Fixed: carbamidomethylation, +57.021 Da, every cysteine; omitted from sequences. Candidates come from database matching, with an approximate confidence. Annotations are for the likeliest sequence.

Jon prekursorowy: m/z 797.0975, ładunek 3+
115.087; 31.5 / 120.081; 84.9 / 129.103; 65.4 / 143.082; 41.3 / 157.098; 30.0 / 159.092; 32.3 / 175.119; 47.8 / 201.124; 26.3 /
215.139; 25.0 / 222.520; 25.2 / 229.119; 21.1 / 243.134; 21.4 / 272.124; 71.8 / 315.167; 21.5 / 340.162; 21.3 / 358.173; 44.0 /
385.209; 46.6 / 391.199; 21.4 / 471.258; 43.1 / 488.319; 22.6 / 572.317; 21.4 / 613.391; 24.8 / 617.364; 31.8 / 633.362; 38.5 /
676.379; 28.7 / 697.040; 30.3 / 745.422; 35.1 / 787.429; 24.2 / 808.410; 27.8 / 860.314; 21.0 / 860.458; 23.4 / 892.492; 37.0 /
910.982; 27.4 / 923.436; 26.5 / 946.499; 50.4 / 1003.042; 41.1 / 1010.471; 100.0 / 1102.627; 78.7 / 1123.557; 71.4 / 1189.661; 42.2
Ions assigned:
- y1 +R, 175.119
- y4 +VLT, 488.319
- y5 +E, 617.364
- y6 +Q, 745.422
- y7 +F, 892.492
- y9 +PL, 1102.627
- y10 +S, 1189.661
- y14 2+, 860.458
- y15 2+ +T, 910.982
- y16 2+ +A, 946.499
- y17 2+ +L, 1003.042
- b2 +AA, 143.082
- b3 +E, 272.124
- b4 +L, 385.209
- a2, 115.087
- internal-EV-CO, 201.124
- internal-LT, 215.139
- internal-EV, 229.119
- internal-EL, 243.134
- Imm-F, 120.081
- Imm-W, 159.092
Sequence: AAELLATWTDKSPLFQEVLTR
Estimated confidence: very high
Alternative assignments: -
Molecular formula: C109H173N27O33
Explained intensity: 55%
Bonds covered: 13 of 20
Taxon: Homo sapiens
Precursor neutral mass: 2388.271 Da

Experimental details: Sample: Homo sapiens. Sample conditions: material: bladder tissue; method: LC-MS/MS, Q Exactive HF. Digestion: trypsin. Fragmentation: HCD.